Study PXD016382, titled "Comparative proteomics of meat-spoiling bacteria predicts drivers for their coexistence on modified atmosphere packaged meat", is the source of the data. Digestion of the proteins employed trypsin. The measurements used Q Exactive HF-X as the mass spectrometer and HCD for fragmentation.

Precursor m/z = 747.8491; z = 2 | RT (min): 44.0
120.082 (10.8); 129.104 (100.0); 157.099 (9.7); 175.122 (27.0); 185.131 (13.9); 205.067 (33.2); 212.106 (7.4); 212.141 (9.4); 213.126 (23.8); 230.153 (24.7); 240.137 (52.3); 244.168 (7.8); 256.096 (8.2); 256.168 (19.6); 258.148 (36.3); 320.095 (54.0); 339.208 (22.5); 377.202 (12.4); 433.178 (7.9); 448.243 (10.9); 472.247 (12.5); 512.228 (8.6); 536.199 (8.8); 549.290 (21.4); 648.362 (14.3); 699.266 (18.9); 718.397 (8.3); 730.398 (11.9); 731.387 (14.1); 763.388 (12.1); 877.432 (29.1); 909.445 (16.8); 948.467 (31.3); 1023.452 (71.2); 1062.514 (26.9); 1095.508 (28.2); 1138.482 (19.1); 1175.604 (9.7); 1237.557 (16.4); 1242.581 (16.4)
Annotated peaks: b_3+ 320.095, b_2+ 205.067, y_9+ 948.467, y_8+ 877.432, y_1+ 175.122, y_10+ 1062.514, y_5+ 549.290, y_6+ 648.362, y_3+ 377.202, y_7+ 763.388, y_4+ 448.243, y_11+ 1175.604, b_3-CH4SO+ 256.096, b_4+ 433.178
Match: M[Oxidation]GDLNANDVTAAMR - 99%
Mods: oxidation on M1
Molecular formula: C58H99N19O23S2
Monoisotopic mass: 1493.6603 Da
Bond coverage: 11 of 13
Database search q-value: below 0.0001
Observed mass: 1493.684 Da